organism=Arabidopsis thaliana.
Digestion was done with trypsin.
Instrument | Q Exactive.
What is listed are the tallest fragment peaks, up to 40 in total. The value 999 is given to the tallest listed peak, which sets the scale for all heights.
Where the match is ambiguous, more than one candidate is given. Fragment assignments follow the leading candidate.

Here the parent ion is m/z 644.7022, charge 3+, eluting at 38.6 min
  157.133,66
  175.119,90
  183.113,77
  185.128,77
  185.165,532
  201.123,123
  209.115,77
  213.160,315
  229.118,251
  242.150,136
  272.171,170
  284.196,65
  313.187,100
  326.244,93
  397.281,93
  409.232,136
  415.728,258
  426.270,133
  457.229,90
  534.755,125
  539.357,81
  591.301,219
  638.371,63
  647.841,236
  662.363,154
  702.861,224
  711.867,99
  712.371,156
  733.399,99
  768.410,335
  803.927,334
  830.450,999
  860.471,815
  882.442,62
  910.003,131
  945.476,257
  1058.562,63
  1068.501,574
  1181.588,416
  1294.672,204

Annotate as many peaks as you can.
- 175.119: y1 +R
- 272.171: y2 +P
- 409.232: y3 +H
- 638.371: y5 +TK
- 882.442: y7 +ED
- 1068.501: y9 +GE
- 534.755: y9++
- 1181.588: y10 +L
- 591.301: y10++
- 1294.672: y11 +I
- 647.841: y11++
- 711.867: y12++ +Q
- 768.410: y13++ +L
- 803.927: y14++ +A
- 860.471: y15++ +L
- 910.003: y16++ +V
- 213.160: b2 +IV
- 326.244: b3 +L
- 397.281: b4 +A
- 702.861: y12-H2O++
- 185.165: a2
- 157.133: internal LA-CO
- 185.128: internal LA
- 242.150: internal LQ
- 284.196: internal VLA
- 313.187: internal ALQ
- 426.270: internal LALQ
- 712.371: y12++ isotope

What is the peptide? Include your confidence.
{"IVLALQILGEEDTKHPR": "99%"}
Probably co-isolated: LDIDPASITWR, 2+, precursor 643.84. Ions: b2 229.118, b4 457.229, y5 662.363, y6 733.399, y7 830.450, y8 945.476, y9 1058.562